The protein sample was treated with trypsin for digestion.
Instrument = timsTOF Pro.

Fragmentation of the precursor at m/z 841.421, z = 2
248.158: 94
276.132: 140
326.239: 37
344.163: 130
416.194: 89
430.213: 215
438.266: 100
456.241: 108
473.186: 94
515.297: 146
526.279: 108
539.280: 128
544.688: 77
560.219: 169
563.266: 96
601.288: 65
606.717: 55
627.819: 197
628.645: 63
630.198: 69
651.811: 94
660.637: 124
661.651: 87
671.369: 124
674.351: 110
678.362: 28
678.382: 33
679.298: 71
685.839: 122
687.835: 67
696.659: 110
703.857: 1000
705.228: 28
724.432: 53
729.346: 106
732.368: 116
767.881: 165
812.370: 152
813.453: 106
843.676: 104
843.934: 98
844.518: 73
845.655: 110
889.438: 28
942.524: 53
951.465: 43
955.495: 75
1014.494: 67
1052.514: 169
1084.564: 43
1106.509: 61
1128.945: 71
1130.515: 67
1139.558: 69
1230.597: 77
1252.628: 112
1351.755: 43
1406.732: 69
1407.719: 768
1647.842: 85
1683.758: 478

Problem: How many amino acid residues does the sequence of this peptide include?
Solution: 15 amino acid residues.

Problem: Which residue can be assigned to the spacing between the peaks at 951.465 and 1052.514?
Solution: A residue mass of 101.048, that of threonine (T), matches the observed gap of 101.049.

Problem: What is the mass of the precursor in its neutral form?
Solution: Neutral mass: 1680.827 Da; formula: (m/z − 1.00728) × 2.

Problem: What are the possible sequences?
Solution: FQPGLSTSADWVFAR, 99%

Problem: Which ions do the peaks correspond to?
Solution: y_5 = 678.382; y_8 = 951.465; y_9 = 1052.514; y_10 = 1139.558; y_11 = 1252.628; y_13 = 1406.732; y_13^2+ = 703.857; y_14^2+ = 767.881; b_2 = 276.132; b_4 = 430.213; b_9 = 889.438; int. PGLST = 456.241

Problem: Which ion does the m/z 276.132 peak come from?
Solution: m/z 276.132 is labelled b_2, which refers to the first 2 residues (FQ), charge 1+.

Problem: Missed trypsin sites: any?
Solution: Missed cleavages: none.

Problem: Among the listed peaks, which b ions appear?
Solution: b2, b4 and b9.